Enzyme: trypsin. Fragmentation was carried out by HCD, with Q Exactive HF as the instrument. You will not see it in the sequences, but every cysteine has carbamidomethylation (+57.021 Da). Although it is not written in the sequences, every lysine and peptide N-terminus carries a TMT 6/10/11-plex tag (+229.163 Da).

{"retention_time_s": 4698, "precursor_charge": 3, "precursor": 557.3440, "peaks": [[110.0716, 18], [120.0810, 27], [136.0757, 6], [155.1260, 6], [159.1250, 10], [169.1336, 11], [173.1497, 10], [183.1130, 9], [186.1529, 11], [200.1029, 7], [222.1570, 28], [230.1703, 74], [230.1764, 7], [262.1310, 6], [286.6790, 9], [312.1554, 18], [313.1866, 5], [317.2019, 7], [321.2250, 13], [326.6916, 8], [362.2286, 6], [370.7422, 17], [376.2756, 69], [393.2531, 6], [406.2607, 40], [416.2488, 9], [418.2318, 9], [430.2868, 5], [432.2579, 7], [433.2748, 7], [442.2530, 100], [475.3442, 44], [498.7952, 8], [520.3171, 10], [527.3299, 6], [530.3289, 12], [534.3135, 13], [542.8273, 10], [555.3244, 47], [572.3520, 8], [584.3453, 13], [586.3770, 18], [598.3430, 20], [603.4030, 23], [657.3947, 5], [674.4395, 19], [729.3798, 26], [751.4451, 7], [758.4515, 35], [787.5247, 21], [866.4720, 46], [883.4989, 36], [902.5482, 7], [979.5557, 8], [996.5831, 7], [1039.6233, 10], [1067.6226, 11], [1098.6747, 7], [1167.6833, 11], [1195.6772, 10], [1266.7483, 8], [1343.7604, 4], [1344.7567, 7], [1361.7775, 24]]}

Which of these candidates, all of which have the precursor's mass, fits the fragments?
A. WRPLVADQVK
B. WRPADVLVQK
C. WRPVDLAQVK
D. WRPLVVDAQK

Option C: WRPVDLAQVK.

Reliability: very strong, 99%
Fragment annotation: b5^2 = 442.2530; tag ion = 230.1703; y1 = 376.2756; b2-NH3 = 555.3244; b5-NH3 = 866.4720; y2 = 475.3442; b5 = 883.4989; y3 = 603.4030; y5 = 787.5247; b8^2 = 598.3430; y4 = 674.4395; y3-NH3 = 586.3770; int(PVD) = 312.1554; b7^2 = 534.3135; a8 = 1167.6833; b7 = 1067.6226; b8 = 1195.6772; a7 = 1039.6233; b1 = 416.2488; b2^2 = 286.6790; b6-NH3 = 979.5557; b6^2 = 498.7952; b2 = 572.3520; b3-NH3^2 = 326.6916; b4-NH3 = 751.4451; y8 = 1098.6747; y6 = 902.5482; int(AQ) = 200.1029; b6 = 996.5831; int(LAQ) = 313.1866